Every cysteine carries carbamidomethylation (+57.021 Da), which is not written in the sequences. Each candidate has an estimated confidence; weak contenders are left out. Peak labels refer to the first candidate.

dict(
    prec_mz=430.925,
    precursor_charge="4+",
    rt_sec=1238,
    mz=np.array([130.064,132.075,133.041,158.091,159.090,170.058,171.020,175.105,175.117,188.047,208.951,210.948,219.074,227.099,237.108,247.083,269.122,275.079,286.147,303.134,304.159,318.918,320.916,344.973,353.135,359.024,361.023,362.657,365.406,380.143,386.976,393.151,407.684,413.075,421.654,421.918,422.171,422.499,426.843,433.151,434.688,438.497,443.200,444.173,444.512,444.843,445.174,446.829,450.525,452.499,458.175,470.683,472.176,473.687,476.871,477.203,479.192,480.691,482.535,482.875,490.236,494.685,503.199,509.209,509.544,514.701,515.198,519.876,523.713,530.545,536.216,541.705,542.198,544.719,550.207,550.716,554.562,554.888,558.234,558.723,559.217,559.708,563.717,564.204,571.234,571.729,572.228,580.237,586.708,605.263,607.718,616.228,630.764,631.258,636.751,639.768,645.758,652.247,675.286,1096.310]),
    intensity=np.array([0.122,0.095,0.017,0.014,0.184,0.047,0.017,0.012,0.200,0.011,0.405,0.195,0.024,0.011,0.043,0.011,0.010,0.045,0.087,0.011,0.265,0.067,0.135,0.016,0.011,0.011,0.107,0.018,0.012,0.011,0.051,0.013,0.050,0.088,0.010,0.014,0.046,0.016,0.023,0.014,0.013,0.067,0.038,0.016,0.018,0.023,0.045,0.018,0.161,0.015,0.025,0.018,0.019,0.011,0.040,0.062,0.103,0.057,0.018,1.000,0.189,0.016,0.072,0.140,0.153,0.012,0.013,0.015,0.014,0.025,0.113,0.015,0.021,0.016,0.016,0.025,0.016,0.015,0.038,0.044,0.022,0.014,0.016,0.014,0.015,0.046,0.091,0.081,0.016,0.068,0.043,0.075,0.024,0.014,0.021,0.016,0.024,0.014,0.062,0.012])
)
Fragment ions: none
Assignment: none found
Measured neutral mass: 1719.671 Da

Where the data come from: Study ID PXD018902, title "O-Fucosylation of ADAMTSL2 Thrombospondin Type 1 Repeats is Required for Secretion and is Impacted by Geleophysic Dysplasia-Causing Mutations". The sample was taken from Mus musculus. Recorded for this sample: strain: HEK293T (expression host); material: purified recombinant ADAMTSL2-Myc-6xHis protein. The digestion used trypsin. Peptides were fragmented with HCD and the spectra were recorded on Q Exactive.